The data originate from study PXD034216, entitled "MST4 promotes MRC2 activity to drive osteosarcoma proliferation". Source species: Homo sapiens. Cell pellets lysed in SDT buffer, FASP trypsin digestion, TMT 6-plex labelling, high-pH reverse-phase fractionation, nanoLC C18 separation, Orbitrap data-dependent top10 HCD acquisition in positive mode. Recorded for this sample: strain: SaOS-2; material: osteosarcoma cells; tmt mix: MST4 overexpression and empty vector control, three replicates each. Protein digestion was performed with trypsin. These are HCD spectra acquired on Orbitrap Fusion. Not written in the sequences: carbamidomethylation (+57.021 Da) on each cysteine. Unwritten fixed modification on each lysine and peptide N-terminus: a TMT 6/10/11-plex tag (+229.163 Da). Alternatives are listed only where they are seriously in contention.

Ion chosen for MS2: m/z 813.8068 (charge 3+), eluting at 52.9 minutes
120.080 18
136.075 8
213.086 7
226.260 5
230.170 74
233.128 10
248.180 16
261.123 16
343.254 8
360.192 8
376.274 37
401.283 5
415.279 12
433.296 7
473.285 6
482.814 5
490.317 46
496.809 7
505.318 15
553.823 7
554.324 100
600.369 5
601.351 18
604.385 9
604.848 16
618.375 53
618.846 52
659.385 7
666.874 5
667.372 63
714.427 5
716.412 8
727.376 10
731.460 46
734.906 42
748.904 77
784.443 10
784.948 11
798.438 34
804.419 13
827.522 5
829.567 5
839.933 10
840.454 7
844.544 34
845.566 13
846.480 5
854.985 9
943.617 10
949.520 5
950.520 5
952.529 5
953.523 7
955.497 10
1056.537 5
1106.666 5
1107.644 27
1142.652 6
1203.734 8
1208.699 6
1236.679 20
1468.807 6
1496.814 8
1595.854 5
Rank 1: LKEYDEPYVLLQNK, probability 99%
Theoretical neutral mass: 2438.4029 Da | Intensity explained: 72% | Cleavages seen: 12 of 13 | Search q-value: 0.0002 | Protein: ATP-binding cassette sub-family C member 4 (ABCC4, O15439) | Position in protein: 1252-1265 | Precursor neutral mass: 2438.399 Da | Residues whose order the peaks leave open: K2-E3
Ion assignments:
376.274  y1
490.317  y2
618.375  y3
731.460  y4
844.544  y5
943.617  y6
1106.666  y7
1203.734  y8
343.254  b1
415.279  b3^2+
496.809  b4^2+
1107.644  b5
554.324  b5^2+
1236.679  b6
618.846  b6^2+
667.372  b7^2+
1496.814  b8
748.904  b8^2+
1595.854  b9
798.438  b9^2+
854.985  b10^2+
600.369  y3-H2O
601.351  y3-NH3
714.427  y4-NH3
827.522  y5-NH3
1468.807  a8
233.128  PY-CO internal
261.123  PY internal
360.192  PYV internal
136.075  imm Y
230.170  cleaved tag